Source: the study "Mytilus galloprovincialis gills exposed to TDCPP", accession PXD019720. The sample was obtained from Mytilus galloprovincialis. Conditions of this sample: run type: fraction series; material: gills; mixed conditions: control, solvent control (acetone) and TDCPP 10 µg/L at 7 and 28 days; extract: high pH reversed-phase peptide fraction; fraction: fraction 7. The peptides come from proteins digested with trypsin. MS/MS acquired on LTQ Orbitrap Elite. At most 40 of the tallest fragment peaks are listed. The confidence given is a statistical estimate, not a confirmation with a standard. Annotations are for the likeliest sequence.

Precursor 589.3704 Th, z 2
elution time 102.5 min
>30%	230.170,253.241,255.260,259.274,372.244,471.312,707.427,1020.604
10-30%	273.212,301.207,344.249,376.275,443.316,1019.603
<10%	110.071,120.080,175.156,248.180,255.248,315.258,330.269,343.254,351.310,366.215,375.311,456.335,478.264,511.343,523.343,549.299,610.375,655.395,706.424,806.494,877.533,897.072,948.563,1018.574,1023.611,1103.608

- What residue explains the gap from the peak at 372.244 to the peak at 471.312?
  Gap of 99.068 observed, consistent with residue mass 99.068 for valine (V).

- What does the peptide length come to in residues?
  Residues: 7.

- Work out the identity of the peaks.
  imm. F	120.08
whole tag	230.17
a1	273.21
b1	301.21
a2	344.25
b2	372.24
y1	376.28
a3	443.32
b3	471.31
y2	523.34
y3	610.38
b5	655.40
y4	707.43
y5	806.49
y6	877.53

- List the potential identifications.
  1. (tmt)-AAVPSFK(tmt) (0.99)

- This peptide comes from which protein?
  Serpin domain-containing protein (MGAL_10B025253, A0A8B6FZA3), residues 40 to 46.